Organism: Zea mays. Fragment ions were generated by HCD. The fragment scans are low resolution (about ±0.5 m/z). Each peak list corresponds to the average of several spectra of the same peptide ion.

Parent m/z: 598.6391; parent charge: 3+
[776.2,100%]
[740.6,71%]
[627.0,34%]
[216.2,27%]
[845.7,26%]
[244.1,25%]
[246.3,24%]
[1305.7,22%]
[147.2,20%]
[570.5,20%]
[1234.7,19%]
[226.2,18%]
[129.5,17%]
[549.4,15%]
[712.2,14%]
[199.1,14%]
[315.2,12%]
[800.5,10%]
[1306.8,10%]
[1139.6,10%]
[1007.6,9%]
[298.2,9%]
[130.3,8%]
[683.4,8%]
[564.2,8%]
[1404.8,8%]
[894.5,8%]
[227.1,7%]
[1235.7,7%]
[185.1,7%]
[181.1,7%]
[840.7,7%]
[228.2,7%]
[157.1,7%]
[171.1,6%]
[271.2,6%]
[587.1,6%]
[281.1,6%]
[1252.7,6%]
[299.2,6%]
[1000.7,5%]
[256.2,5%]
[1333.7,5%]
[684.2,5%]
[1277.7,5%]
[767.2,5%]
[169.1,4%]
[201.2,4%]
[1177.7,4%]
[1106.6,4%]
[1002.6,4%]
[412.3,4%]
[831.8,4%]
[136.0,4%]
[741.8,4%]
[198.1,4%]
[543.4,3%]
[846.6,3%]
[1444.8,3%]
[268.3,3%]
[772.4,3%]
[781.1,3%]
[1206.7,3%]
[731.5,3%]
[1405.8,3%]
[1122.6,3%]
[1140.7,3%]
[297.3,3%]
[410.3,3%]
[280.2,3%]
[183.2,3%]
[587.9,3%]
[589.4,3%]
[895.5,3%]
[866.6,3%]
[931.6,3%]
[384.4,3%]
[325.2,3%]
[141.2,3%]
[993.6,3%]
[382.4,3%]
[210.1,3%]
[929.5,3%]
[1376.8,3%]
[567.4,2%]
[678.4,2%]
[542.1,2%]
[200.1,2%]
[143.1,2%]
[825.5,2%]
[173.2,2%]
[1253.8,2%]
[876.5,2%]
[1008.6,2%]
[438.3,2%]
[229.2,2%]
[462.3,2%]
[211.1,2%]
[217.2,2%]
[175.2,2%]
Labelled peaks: [(147.2, "y1"), (246.3, "y2"), (462.3, "y4"), (549.4, "y5"), (678.4, "y6"), (825.5, "y7"), (1139.6, "y10"), (570.5, "y10(2+)"), (1252.7, "y11"), (627.0, "y11(2+)"), (683.4, "y12(2+)"), (712.2, "y13(2+)"), (740.6, "y14(2+)"), (776.2, "y15(2+)"), (840.7, "y16(2+)"), (244.1, "b2"), (315.2, "b3"), (1234.7, "y11-18"), (226.2, "b2-18"), (298.2, "b3-17"), (216.2, "a2"), (1140.7, "y10 M+1"), (1253.8, "y11 M+1")]
Candidate: NEAGGIIGTRFESSEVK
Conf.: 0.99
Modifications: none; Elemental formula: C76H124N22O28; Calculated monoisotopic mass: 1792.8955 Da; Explained intensity: 54%; Cleavages seen: 13 of 16; Stretches of unproven order: G8-R10, S14-E15